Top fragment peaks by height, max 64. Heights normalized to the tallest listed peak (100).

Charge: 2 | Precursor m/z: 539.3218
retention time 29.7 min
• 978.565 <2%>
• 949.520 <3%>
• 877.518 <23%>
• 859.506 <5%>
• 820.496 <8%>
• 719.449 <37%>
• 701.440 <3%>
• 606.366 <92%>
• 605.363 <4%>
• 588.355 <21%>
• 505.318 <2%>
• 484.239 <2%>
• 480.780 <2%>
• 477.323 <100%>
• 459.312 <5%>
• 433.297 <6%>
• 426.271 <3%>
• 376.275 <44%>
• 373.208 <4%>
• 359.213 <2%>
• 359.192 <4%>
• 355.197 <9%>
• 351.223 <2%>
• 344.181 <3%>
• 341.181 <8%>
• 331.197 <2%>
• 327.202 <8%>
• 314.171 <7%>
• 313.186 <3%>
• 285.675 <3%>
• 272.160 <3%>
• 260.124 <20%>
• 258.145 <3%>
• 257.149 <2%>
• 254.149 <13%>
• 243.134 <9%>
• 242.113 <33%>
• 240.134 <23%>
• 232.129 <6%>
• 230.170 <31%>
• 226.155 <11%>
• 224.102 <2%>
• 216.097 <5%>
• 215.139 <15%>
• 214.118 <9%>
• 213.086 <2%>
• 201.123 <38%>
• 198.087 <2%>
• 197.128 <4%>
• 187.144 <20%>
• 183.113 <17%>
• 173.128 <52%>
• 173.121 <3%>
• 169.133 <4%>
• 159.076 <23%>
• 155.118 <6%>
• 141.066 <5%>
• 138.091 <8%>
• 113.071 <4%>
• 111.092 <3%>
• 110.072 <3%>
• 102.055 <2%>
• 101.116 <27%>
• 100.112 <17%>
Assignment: VTGTLETK[TMT6plex]
P(correct): 0.99
PTMs: a TMT 6/10/11-plex tag on K8
Chemical formula: C44[13C]4H85N10[15N]O16
Cleavages seen: 7 of 7
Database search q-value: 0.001
Protein match: Non-selective voltage-gated ion channel VDAC2 (VDAC2, P68003)
Position in protein: 65-72
Species: Oryctolagus cuniculus
Neutral mass: 1076.629 Da
Order not fixed by the main ion series: none
Annotated peaks:
y(1) +K[TMT6plex]	376.275
y(2) +T	477.323
y(3) +E	606.366
y(4) +L	719.449
y(5) +T	820.496
y(6) +G	877.518
y(7) +T	978.565
b(2) +VT	201.123
b(3) +G	258.145
b(4) +T	359.192
y(2)-H2O	459.312
y(3)-H2O	588.355
y(4)-H2O	701.440
y(4)-H2O²⁺	351.223
y(6)-H2O	859.506
y(7)-H2O²⁺	480.780
b(2)-H2O	183.113
b(3)-H2O	240.134
b(4)-H2O	341.181
a(2)	173.128
a(4)	331.197
int(TG-H2O)	141.066
int(TG)	159.076
int(TL-CO)	187.144
int(TL-H2O)	197.128
int(TL)	215.139
int(TGT-H2O)	242.113
int(LE)	243.134
int(GTL-H2O)	254.149
int(TGT)	260.124
int(GTL)	272.160
int(TLE)	344.181
int(TGTL)	373.208
immonium E	102.055
intact tag	230.170

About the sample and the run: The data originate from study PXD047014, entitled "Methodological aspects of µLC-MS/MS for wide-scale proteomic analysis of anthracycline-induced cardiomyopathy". Species of origin: Oryctolagus cuniculus. Enzymatic digestion was performed using trypsin. MS/MS on Q Exactive, fragmentation by HCD.